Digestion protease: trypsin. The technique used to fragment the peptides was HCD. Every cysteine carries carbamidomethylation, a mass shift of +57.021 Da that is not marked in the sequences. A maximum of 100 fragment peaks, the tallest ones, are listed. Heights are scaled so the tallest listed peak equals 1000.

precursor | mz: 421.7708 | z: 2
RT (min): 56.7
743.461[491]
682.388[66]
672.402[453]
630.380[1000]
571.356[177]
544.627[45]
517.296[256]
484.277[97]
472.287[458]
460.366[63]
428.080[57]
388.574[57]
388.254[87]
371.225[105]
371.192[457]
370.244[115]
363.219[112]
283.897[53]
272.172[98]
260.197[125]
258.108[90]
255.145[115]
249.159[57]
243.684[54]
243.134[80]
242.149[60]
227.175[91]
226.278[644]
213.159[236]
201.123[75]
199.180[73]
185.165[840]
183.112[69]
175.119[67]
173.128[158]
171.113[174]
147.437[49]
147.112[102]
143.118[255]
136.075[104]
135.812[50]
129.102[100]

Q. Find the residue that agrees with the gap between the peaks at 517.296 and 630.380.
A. The interval measures 113.084 and matches leucine or isoleucine (L/I), residue mass 113.084.

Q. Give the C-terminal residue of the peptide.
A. It is lysine (K).

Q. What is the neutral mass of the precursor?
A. 841.527 Da, found by subtracting 1.00728 from the m/z and multiplying the difference by 2.

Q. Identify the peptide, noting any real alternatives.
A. VLLEQLK
Posterior probability: 99%

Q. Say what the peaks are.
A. {"147.112": "y_1", "260.197": "y_2", "388.254": "y_3", "517.296": "y_4", "630.380": "y_5", "743.461": "y_6", "213.159": "b_2", "129.102": "y_1-H2O", "370.244": "y_3-H2O", "371.225": "y_3-NH3", "185.165": "a_2", "199.180": "int. LL-CO", "227.175": "int. LL", "242.149": "int. QL", "243.134": "int. LE", "258.108": "int. EQ", "371.192": "int. LEQ", "484.277": "int. LLEQ"}

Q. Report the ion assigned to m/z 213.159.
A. The ion at m/z 213.159 is b_2, corresponding to the first 2 residues (VL), charge 1+.

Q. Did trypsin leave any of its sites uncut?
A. No missed sites.

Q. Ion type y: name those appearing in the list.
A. y1, y2, y3, y4, y5 and y6.